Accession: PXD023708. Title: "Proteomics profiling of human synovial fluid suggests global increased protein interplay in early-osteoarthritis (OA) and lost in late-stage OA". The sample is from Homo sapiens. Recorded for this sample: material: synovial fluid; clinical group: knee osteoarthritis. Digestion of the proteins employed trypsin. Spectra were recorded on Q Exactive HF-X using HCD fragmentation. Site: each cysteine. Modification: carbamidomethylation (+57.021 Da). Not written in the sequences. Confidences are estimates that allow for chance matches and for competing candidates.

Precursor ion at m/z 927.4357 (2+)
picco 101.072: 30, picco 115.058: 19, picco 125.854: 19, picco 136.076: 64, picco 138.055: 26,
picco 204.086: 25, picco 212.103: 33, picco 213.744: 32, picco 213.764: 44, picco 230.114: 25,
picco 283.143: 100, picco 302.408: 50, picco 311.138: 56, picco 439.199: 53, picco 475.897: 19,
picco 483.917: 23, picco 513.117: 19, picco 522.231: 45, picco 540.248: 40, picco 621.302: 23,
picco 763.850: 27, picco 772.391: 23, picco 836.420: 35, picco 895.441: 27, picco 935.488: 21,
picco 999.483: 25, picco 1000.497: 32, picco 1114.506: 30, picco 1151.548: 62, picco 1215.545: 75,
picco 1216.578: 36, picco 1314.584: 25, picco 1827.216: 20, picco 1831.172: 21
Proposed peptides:
#1 YFQTVTDYGKDLM(+15.99)EK: 0.99
Calculated monoisotopic mass: 1852.8553 Da
Backbone bonds with an ion: 7 of 14
Taxon: Homo sapiens
Neutral mass: 1852.857 Da
Peptide ends: one end was not made by the enzyme
Peak labels: imm. Q at 101.072, imm. Y at 136.076, QT-18 internal at 212.103, QT internal at 230.114, a2 at 283.143, b2 at 311.138, b3 at 439.199, b4-18 at 522.231, b4 at 540.248, b5-18 at 621.302, y13-17^2+ at 763.850, y7 at 836.420, parent-64^2+ at 895.441, y8-64 at 935.488, y8 at 999.483, y9 at 1114.506, y10 at 1215.545